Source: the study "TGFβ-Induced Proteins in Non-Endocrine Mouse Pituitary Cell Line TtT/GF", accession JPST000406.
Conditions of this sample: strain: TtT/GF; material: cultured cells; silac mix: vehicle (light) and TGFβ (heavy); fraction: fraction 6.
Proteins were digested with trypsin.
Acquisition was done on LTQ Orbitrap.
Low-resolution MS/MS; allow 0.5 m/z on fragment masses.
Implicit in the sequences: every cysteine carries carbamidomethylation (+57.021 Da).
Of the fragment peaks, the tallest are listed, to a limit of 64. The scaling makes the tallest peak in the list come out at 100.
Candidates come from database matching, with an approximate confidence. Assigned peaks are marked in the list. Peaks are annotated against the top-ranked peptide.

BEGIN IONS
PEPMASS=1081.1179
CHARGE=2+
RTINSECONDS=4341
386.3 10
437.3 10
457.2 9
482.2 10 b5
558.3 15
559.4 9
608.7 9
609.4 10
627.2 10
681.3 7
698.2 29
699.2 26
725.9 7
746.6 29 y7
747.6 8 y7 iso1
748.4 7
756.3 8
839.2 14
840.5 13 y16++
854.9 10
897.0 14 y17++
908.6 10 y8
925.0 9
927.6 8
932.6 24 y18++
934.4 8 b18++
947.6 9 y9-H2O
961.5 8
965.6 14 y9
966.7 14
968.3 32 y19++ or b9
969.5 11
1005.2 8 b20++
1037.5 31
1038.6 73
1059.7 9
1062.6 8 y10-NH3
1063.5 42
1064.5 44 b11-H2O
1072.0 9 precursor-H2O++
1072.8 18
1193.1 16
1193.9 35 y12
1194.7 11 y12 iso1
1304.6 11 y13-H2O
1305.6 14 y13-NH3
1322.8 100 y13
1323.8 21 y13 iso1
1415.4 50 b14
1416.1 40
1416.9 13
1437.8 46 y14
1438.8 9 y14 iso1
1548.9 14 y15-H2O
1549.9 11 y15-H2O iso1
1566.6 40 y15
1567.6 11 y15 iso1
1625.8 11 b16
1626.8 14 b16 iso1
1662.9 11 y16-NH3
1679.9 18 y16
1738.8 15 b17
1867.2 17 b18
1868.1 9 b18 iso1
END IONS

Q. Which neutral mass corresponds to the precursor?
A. Multiplying (m/z − 1.00728) by 2 gives a neutral mass of 2160.221 Da.

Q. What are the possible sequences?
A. LLAALLEDEGGNGR[Label:13C(6)]PLLQAAK[Label:13C(6)] - 0.99

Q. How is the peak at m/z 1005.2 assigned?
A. m/z 1005.2 is assigned as b20++, that is, the first 20 residues (LLAALLEDEGGNGRPLLQAA), charge 2+.

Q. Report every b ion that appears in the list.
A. b5, b14, b16, b17, b18 and b20.

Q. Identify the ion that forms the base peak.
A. Ion: y13. m/z: 1322.8. Corresponds to the last 13 residues (EGGNGRPLLQAAK), charge 1+.

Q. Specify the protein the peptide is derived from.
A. Talin-1 (Tln1, P26039), residues 593 to 613.